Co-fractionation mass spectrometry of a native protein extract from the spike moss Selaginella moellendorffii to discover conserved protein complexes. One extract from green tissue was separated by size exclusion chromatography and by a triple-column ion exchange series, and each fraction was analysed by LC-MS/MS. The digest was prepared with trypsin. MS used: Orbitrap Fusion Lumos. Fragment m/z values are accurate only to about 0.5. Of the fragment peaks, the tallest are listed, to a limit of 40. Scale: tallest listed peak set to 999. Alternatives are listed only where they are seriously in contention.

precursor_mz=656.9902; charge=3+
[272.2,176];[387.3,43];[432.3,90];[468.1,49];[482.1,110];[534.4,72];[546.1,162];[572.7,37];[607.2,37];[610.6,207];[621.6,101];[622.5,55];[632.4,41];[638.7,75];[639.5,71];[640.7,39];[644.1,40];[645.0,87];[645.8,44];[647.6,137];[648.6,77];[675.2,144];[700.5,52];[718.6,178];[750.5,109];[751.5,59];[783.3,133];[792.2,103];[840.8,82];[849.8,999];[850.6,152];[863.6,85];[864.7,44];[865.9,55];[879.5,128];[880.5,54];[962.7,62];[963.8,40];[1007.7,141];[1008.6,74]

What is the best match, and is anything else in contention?
HHLIAQYVQEESFDPR [99%]

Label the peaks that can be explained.
849.8 (b(14)++), 610.6 (b(10)++), 718.6 (b(12)++), 272.2 (y(2)), 546.1 (b(9)++), 675.2 (b(11)++), 1007.7 (y(8)), 783.3 (b(13)-H2O++ or y(13)-NH3++), 879.5 (y(7)), 482.1 (b(8)++), 750.5 (y(6)), 792.2 (b(13)++), 621.6 (y(5)), 432.3 (b(7)++), 863.6 (b(7)), 1008.6 (y(8) isotope), 534.4 (y(4)), 962.7 (b(8)), 751.5 (y(6) isotope), 622.5 (y(5) isotope), 880.5 (y(7) isotope), 700.5 (b(6)), 864.7 (b(7) isotope), 387.3 (y(3)), 963.8 (b(8) isotope)

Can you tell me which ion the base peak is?
Assignment for m/z 849.8: b(14)++, i.e. the first 14 residues (HHLIAQYVQEESFD), charge 2+.